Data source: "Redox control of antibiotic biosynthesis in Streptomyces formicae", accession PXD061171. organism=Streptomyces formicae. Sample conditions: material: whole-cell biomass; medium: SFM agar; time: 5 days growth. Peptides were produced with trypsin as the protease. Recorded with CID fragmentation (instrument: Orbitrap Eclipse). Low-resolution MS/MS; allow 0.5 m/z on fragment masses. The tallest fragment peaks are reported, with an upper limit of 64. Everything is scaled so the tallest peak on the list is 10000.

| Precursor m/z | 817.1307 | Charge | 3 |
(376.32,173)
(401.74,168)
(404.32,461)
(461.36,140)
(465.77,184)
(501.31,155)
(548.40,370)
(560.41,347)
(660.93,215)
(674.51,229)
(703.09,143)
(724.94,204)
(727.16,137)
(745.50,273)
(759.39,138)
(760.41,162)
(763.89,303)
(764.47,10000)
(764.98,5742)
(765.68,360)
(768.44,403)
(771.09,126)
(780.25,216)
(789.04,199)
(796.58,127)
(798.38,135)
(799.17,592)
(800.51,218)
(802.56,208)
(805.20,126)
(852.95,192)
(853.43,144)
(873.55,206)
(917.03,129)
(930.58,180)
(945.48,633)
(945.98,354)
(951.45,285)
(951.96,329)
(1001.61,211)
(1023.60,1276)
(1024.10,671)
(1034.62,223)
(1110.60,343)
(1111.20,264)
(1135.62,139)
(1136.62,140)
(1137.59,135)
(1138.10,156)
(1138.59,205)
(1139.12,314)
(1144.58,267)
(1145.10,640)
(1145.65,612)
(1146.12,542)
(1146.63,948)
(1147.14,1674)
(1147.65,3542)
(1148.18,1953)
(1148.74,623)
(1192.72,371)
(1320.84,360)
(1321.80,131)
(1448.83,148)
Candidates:
1. [+304.2071]-VGVGGAGAGAGAGAGTGSVSRPK[+304.2071]	90%
Modified residues: a TMTpro tag on the N-terminus and a TMTpro tag on K23 | Bonds covered: 12 of 22 | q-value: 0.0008 | Source protein: Thymidylate kinase (tmk, A0A291QD58) | Neutral mass: 2448.370 Da | Specificity: one end was not made by the enzyme | Order not fixed by the main ion series: A8-G9, G11-A12, G13-A14, G15-T16, G17-R21, P22-K23
Peaks accounted for: y2 548.40, y7 1034.62, y9 1192.72, y11 1320.84, y11++ 660.93, y13 1448.83, y13++ 724.94, y20++ 945.48, y22++ 1023.60, b1 404.32, b2 461.36, b3 560.41, b5 674.51, b6 745.50, b7 802.56, b9 930.58, b10 1001.61, b21++ 951.45, y11 13C 1321.80